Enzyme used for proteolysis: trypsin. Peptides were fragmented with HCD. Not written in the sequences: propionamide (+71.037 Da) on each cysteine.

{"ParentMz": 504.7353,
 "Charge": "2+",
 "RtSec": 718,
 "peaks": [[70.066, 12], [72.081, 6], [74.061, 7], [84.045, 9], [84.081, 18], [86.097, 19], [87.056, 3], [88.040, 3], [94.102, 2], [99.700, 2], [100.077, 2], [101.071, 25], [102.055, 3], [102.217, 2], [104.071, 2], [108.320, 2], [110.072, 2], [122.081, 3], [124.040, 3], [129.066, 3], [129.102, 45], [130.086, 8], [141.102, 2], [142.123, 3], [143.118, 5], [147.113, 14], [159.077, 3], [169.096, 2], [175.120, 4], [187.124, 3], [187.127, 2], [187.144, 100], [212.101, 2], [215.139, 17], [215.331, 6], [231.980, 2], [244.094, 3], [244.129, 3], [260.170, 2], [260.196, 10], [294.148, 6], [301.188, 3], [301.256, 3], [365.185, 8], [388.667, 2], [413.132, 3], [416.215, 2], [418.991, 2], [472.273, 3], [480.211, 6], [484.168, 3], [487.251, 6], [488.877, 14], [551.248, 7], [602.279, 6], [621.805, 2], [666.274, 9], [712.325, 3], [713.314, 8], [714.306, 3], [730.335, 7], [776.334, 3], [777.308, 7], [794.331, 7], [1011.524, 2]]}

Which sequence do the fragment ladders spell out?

The precursor, m/z 504.7353 with charge state 2+, has neutral mass 1007.456 Da.

With water plus a proton (19.018) as the starting point, the y ladder from the C-terminus reads:
y1 147.113: +128.095 = K
y2 294.148: +147.035 = M(+15.99)
y3 365.185: +71.037 = A
y4 480.211: +115.026 = D
y5 551.248: +71.037 = A
y6 666.274: +115.026 = D
y7 794.331: +128.057 = Q
How far from the last y ion to MH+? 214.13 = a gap that could be L/I + T

So far the sequence reads [gap 214.13]QDADAM[Oxidation]K, with masses in place of the unread parts.

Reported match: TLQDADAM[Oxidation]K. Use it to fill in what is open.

214.13: TL, 214.132 by calculation
The whole peptide comes to 1007.459 Da, against 1007.456 measured.

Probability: 0.99
Explained peaks:
74.061 a1
84.045 Q-NH3 immonium
84.081 K-NH3 immonium
86.097 L/I immonium
88.040 D immonium
101.071 Q immonium
129.102 y1-H2O
130.086 y1-NH3
147.113 y1
187.144 a2
215.139 b2
244.094 QD internal
294.148 y2
301.188 y3-CH4SO
365.185 y3
388.667 y7-H2O²⁺
416.215 y4-CH4SO
480.211 y4
487.251 y5-CH4SO
551.248 y5
602.279 y6-CH4SO
666.274 y6
730.335 y7-CH4SO
777.308 y7-NH3
794.331 y7